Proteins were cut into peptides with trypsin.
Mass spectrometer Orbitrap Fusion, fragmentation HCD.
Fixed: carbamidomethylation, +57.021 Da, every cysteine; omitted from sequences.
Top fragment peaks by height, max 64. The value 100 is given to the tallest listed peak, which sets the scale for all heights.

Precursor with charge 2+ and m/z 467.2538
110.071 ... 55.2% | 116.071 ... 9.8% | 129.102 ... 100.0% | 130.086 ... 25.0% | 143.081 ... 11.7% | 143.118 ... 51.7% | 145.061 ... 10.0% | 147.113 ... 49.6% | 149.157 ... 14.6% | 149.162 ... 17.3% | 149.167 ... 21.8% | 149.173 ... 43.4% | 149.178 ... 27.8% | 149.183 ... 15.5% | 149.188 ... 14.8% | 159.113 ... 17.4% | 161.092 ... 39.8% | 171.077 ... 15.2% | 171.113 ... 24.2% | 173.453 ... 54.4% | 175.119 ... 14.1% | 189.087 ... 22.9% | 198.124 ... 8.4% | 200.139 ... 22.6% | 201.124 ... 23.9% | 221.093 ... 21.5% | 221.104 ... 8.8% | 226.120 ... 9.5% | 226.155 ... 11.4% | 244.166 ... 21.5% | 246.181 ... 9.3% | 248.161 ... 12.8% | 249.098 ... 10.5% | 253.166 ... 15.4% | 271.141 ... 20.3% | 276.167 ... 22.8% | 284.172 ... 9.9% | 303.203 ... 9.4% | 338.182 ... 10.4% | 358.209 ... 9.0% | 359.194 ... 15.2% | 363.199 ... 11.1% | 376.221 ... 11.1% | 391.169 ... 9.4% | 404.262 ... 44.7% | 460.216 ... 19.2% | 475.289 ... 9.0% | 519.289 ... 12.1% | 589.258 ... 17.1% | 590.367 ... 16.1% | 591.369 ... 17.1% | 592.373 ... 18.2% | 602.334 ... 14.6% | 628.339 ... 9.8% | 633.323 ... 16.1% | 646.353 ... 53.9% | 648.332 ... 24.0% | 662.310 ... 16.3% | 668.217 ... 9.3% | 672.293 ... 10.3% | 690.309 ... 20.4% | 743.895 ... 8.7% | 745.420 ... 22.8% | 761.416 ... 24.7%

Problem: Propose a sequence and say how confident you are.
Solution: TSVGNVQTK
Reliability: 0.99
Runners-up: none

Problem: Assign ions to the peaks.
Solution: y1 at 147.113, y2 at 248.161, y3 at 376.221, y4 at 475.289, y6 at 646.353, y7 at 745.420, b2 at 189.087, y1-H2O at 129.102, y1-NH3 at 130.086, y3-H2O at 358.209, y3-NH3 at 359.194, y6-H2O at 628.339, b2-H2O at 171.077, a2 at 161.092, internal VGN at 271.141

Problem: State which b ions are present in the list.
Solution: b2.